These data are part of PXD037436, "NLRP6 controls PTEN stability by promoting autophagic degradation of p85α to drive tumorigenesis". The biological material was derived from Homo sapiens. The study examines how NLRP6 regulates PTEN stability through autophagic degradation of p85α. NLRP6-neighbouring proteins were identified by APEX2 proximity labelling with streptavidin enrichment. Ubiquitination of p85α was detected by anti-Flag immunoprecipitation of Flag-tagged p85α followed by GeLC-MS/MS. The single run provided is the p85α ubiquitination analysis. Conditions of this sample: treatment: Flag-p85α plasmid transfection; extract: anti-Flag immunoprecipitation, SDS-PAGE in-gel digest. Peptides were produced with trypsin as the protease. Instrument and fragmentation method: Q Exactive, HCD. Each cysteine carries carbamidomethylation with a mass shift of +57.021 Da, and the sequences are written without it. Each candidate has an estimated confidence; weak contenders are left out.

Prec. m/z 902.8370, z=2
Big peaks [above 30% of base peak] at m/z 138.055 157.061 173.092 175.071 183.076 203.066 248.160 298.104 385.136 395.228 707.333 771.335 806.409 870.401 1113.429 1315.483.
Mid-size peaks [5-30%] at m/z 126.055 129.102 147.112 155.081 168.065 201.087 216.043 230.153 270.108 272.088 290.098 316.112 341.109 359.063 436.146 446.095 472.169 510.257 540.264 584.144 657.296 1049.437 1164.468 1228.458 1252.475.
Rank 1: EADSSSDY[Phospho]VNM[Oxidation]DFTK
Confidence in the match: 0.99
Modified residues: phosphorylation on Y8 and oxidation on M11; Molecular formula: C71H106N17O34PS; Explained intensity: 80%; Order taken from the database: E1-A2
Identified fragments: 129.10: y1-H2O | 147.11: y1 | 157.06: int SS-H2O | 173.09: a2 | 175.07: int SS | 183.08: b2-H2O | 201.09: b2 | 203.07: int DS | 216.04: immonium Y(ph) | 230.15: y2-H2O | 248.16: y2 | 272.09: int DSS-H2O | 290.10: int DSS | 298.10: b3-H2O | 316.11: b3 | 359.06: int DY[Phospho] | 385.14: b4-H2O | 395.23: y3 | 446.10: int SDY[Phospho] | 472.17: b5-H2O | 510.26: y4 | 657.30: y5 | 707.33: y6-CH4SO | 771.34: y6 | 870.40: y7 | 1049.44: y8-CH4SO | 1113.43: y8 | 1228.46: y9 | 1315.48: y10